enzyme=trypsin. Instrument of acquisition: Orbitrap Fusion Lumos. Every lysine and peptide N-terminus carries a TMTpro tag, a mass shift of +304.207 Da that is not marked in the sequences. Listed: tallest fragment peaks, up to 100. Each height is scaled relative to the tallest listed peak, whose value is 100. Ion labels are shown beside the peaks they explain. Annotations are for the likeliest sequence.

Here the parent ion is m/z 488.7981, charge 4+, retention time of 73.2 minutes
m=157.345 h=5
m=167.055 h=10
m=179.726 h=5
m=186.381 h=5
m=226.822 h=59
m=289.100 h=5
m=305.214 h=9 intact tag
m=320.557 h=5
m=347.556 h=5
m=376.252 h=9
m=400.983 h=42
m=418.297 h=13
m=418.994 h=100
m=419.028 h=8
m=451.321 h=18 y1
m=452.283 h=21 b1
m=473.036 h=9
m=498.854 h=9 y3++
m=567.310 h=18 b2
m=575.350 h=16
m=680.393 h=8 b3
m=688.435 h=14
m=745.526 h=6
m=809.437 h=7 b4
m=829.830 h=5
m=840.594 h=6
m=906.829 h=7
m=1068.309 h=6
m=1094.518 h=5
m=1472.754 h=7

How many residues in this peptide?
It contains 8 residues.

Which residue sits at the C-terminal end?
K (lysine).

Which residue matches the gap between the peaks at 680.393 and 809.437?
The spacing of 129.044 matches glutamate (E), whose residue mass is 129.043.

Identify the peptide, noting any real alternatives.
FDLEM[Oxidation]LKK
Estimated confidence: 99%

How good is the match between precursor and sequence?
The computed m/z is 488.7981; the error is therefore -0.1 ppm.

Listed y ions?
y1 and y3.

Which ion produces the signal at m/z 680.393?
Peak m/z 680.393 -> b3: the first 3 residues (FDL), charge 1+.

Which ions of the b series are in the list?
b1, b2, b3 and b4.